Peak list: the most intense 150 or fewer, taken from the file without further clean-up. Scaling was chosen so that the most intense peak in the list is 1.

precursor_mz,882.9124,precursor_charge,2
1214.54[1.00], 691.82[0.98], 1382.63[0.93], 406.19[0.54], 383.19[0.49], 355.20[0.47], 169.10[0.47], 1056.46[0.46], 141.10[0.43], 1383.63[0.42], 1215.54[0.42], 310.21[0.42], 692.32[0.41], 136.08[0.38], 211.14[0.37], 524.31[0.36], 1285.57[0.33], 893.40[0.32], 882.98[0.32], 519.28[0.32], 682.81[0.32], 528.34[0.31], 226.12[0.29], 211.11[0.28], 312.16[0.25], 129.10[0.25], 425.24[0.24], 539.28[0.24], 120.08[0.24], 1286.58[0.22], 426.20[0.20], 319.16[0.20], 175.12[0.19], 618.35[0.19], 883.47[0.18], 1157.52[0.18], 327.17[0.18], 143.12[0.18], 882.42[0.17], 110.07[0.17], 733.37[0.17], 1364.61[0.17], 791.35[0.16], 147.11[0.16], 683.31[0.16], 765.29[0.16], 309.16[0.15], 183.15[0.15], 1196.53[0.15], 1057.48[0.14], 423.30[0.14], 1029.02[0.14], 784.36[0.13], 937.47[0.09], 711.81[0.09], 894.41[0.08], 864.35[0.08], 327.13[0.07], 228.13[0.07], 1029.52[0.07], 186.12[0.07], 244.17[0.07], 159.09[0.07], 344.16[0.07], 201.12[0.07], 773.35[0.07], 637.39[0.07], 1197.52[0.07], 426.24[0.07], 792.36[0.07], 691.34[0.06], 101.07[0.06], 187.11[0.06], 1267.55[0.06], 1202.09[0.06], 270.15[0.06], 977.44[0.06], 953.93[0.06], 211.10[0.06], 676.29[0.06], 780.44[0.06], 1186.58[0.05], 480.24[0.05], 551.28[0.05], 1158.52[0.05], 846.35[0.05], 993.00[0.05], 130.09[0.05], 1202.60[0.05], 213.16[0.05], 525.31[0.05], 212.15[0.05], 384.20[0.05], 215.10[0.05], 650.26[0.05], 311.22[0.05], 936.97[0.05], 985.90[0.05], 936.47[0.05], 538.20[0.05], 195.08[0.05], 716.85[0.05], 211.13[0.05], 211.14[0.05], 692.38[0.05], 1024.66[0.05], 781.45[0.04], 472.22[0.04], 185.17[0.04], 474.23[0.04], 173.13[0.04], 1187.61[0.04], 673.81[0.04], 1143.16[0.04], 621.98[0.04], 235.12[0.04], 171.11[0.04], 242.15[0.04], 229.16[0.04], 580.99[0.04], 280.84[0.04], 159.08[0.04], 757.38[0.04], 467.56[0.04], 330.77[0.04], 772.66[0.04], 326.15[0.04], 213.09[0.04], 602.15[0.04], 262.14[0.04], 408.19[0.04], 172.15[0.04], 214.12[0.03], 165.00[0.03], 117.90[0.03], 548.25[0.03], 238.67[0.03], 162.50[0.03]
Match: [-17.0265]-QTGLPAGTYC[+57.0215]DVISGDK
Confidence in the match: 99%
Modified residues: cyclisation to pyroglutamate on the N-terminus and carbamidomethylation on C10
Precursor error: +3.8 ppm
Backbone bonds with an ion: 14 of 16
Observed mass: 1763.810 Da
Residues whose order the peaks leave open: Q1-T2, G3-L4
Fragment ions:
| m/z | ion |
|---|---|
| 1214.54 | y11 |
| 691.82 | y13²⁺ |
| 1382.63 | y13 |
| 406.19 | y4 |
| 383.19 | b4 |
| 355.20 | a4 |
| 169.10 | internal PA |
| 1056.46 | y9 |
| 141.10 | internal PA-CO |
| 1383.63 | y13+i |
| 1215.54 | y11+i |
| 692.32 | y13²⁺+i |
| 136.08 | Imm-Y |
| 211.14 | internal LP |
| 1285.57 | y12 |
| 893.40 | y8 |
| 519.28 | y5 |
| 682.81 | y13-H2O²⁺ |
| 226.12 | internal PAG |
| 129.10 | y1-H2O |
| 1286.58 | y12+i |
| 319.16 | y3 |
| 618.35 | y6 |
| 1157.52 | y10 |
| 327.17 | internal PAGT |
| 143.12 | internal GL-CO |
| 733.37 | y7 |
| 1364.61 | y13-H2O |
| 147.11 | y1 |
| 683.31 | y13-H2O²⁺+i |
| 183.15 | internal LP-CO |
| 1196.53 | y11-H2O |
| 894.41 | y8+i |
| 201.12 | internal IS |
| 691.34 | b8-H2O |
| 101.07 | Imm-Q |
| 187.11 | internal DV-CO |
| 1267.55 | y12-H2O |
| 480.24 | b5 |
| 551.28 | b6 |
| 1158.52 | y10+i |
| 130.09 | y1-NH3 |
| 213.16 | internal VI |
| 212.15 | internal LP+i |
| 384.20 | b4+i |
| 215.10 | internal DV |
| 650.26 | internal PAGTYC[+57.0215] |
| 538.20 | internal YC[+57.0215]DV |
| 195.08 | b2-H2O |
| 185.17 | internal VI-CO |
| 173.13 | internal IS-CO |
| 171.11 | internal GL |
| 159.08 | internal TG |
| 213.09 | b2 |
| 262.14 | y2 |

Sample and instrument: The biological source of the sample is Homo sapiens. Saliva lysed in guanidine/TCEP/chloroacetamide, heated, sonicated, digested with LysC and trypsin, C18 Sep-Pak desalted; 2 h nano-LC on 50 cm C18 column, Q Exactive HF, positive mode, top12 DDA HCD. Fragmentation was carried out by HCD.